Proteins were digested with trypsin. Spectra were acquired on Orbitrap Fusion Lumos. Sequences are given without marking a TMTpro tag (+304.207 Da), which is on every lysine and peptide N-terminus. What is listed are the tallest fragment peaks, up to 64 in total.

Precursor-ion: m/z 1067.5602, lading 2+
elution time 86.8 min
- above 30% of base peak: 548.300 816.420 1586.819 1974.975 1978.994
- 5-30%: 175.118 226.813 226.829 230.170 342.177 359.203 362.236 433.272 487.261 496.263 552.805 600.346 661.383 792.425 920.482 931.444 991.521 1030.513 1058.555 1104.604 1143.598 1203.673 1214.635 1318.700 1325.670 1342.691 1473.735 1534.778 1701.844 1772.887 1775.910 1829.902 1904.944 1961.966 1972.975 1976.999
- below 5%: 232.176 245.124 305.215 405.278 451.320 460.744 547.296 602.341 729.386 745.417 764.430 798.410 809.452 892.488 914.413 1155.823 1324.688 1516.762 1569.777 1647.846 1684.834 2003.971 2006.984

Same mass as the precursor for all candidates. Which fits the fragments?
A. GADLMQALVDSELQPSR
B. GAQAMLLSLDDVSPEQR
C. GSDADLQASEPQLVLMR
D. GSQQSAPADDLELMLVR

Choose A, GADLMQALVDSELQPSR. Looking at matched b and y ions, we get 28 for A, 5 for B, 5 for C and 5 for D.

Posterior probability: 0.99
Peak assignments: y7 816.420, b3 548.300, y14 1586.819, b4 661.383, b7 991.521, y3 359.203, b6 920.482, y11 1214.635, b5 792.425, b10 1318.700, y13 1473.735, y5 600.346, b8 1104.604, y8 931.444, y10 1143.598, y9 1030.513, y12 1342.691, prec-H2O++ 1058.555, y3-NH3 342.177, y4 487.261, b9 1203.673, b1 362.236, b2 433.272, y16 1772.887, y15 1701.844, b14 1775.910, y1 175.118, y12-NH3 1325.670, b12 1534.778, intact tag 305.215, b13 1647.846, a6 892.488, b12-H2O 1516.762, y7-H2O 798.410, a5 764.430, y12-H2O 1324.688, a2 405.278, y6 729.386, y2-NH3 245.124, y8-NH3 914.413, y15-NH3 1684.834